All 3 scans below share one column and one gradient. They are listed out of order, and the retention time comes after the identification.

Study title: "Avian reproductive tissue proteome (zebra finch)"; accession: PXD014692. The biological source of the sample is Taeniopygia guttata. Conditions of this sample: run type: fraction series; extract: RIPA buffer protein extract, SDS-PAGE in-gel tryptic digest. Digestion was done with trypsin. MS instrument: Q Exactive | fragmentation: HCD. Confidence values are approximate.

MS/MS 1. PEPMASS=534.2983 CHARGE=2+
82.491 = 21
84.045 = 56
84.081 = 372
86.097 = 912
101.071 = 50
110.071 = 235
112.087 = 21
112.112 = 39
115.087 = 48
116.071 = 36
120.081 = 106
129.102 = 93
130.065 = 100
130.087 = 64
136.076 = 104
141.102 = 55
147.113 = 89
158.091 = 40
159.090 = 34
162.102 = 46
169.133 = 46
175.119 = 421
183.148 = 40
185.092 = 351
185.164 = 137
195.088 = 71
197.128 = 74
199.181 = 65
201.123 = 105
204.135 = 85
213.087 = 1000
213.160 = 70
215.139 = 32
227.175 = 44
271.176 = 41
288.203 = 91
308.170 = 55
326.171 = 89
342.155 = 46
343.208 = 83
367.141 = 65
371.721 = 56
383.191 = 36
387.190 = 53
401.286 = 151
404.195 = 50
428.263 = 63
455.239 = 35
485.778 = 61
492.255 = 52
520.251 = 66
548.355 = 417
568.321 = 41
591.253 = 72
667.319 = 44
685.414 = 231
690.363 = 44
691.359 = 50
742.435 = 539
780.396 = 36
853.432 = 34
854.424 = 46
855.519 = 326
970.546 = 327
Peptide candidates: {"PDLGHFLLR": 0.90}
Assignments: b2 at 213.087 | immonium L/I at 86.097 | y6 at 742.435 | y1 at 175.119 | y4 at 548.355 | a2 at 185.092 | y8 at 970.546 | y7 at 855.519 | immonium H at 110.071 | y5 at 685.414 | y3 at 401.286 | immonium F at 120.081 | y2 at 288.203 | b3 at 326.171 | y5++ at 343.208 | int. GH at 195.088 | b5 at 520.251 | int. LL-CO at 199.181 | y7++ at 428.263 | y8++ at 485.778 | y6++ at 371.721 | int. LGH at 308.170 | a5 at 492.255 | int. GHF at 342.155 | int. LL at 227.175 | b6 at 667.319 | y2-NH3 at 271.176 | y1-NH3 at 158.091 | b7 at 780.396 | b4 at 383.191 | int. LGHF at 455.239 | immonium R-NH3 at 112.087
Retention time: 165.6 min

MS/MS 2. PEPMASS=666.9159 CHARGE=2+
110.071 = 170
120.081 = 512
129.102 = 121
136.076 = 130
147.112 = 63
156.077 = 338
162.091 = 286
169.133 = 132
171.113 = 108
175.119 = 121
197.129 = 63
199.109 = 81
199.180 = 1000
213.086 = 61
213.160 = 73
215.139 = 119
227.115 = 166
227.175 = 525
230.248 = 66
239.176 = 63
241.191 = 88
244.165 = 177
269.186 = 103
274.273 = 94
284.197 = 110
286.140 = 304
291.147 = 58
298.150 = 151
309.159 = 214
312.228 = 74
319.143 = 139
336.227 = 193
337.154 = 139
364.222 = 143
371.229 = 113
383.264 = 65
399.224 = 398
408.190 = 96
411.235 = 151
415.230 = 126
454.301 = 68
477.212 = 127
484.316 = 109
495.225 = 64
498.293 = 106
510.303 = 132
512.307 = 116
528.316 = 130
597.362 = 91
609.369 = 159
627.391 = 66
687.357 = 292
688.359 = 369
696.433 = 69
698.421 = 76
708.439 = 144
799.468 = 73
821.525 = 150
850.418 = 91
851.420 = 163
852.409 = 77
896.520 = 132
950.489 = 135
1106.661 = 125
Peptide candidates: {"LLGDILVVVLAAH": 0.99}
Assignments: a2 at 199.180 | b2 at 227.175 | b4 at 399.224 | y1 at 156.077 | int. LGD at 286.140 | immonium H at 110.071 | y2 at 227.115 | y6 at 609.369 | y3 at 298.150 | y4 at 411.235 | y8 at 821.525 | y7 at 708.439 | y5 at 510.303 | y11 at 1106.661 | b5 at 512.307 | a4 at 371.229 | b3 at 284.197 | a5 at 484.316 | int. LVV at 312.228 | int. VVLA at 383.264
Retention time: 216.9 min

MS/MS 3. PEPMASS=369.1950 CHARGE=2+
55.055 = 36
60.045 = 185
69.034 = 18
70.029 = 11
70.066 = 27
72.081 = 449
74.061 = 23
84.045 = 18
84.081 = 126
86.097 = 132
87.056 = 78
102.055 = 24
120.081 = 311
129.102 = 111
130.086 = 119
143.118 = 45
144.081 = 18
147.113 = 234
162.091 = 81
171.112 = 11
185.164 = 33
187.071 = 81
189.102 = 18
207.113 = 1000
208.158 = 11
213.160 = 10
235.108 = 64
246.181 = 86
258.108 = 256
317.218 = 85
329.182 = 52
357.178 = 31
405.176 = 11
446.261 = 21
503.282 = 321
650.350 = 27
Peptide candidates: {"SFGEAVK": 0.99}
Assignments: a2 at 207.113 | immonium V at 72.081 | y5 at 503.282 | immonium F at 120.081 | int. GEA at 258.108 | y1 at 147.113 | a1 at 60.045 | immonium K-NH3 at 84.081 | y1-NH3 at 130.086 | y1-H2O at 129.102 | y2 at 246.181 | y3 at 317.218 | int. GE at 187.071 | b2 at 235.108 | int. AV-CO at 143.118 | int. GEAV at 357.178 | y6 at 650.350 | immonium E at 102.055 | y4 at 446.261 | immonium E-H2O at 84.045 | int. FGEA at 405.176 | int. AV at 171.112
Retention time: 61.3 min